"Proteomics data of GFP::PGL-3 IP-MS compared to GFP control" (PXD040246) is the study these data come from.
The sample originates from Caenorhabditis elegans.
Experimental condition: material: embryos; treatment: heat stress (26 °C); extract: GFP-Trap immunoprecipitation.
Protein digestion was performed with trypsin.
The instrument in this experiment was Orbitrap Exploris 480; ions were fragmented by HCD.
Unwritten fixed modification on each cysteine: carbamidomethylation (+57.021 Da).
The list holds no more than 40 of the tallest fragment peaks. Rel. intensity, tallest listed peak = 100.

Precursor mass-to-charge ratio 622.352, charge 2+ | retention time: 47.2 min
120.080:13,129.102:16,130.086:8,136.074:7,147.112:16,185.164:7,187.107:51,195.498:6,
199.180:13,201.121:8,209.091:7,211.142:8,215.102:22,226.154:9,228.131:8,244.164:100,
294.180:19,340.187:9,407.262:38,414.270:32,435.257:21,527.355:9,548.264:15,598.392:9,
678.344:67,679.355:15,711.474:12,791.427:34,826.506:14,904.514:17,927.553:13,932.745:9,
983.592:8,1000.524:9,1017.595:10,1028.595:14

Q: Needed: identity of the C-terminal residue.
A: K, lysine.

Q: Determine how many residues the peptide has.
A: The peptide has 11 residues.

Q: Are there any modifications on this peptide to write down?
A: No, none.

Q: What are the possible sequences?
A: EPLLIGVYDPK
Certainty: confident

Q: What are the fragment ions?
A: 147.11 y1, 244.16 y2, 678.34 y6, 791.43 y7, 904.51 y8, 1017.60 y9, 340.19 b3, 1000.52 b9, 129.10 y1-H2O, 130.09 y1-NH3, 226.15 y2-H2O, 209.09 b2-H2O, 435.26 b4-H2O, 211.14 internal-PL, 136.07 imm Y

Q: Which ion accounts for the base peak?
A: Identity of m/z 244.164: y2 - the last 2 residues (PK), charge 1+.

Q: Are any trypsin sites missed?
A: Zero missed sites.

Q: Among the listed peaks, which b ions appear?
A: b3 and b9.

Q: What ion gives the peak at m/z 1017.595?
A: The signal at m/z 1017.595 corresponds to y9, namely the last 9 residues (LLIGVYDPK), charge 1+.